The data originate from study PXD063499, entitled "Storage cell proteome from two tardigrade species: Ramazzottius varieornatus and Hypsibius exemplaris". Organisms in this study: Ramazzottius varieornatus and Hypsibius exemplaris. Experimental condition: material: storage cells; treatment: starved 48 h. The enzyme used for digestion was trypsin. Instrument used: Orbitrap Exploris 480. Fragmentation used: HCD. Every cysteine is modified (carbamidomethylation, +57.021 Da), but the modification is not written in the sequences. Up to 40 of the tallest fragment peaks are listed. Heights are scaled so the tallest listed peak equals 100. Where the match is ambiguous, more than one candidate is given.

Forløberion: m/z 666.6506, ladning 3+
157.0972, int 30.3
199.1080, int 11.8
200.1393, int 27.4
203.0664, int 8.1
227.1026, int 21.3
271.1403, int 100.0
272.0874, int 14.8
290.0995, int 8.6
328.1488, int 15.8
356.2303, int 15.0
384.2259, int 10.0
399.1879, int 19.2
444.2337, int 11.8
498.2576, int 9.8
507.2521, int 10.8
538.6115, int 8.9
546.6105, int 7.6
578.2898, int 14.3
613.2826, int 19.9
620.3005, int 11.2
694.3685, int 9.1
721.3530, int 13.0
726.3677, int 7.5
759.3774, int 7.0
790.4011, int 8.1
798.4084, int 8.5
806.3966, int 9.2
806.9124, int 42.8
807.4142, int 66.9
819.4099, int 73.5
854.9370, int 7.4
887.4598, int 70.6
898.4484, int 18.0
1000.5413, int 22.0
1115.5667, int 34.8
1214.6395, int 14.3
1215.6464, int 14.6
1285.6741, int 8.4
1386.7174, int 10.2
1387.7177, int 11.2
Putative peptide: SDSAPVTLENGVEVATGSSR and a sodium ion in place of a proton (+21.982 Da), position not fixed by the fragments
Certainty: low, 40%
Ion assignments: {"507.2521": "y5", "578.2898": "y6", "806.3966": "y8", "721.3530": "y14(2+)", "819.4099": "y16(2+)", "854.9370": "y17(2+)", "898.4484": "y18(2+)", "203.0664": "b2", "290.0995": "b3", "887.4598": "y9-18", "444.2337": "y9-18(2+)", "272.0874": "b3-18", "271.1403": "int NGV"}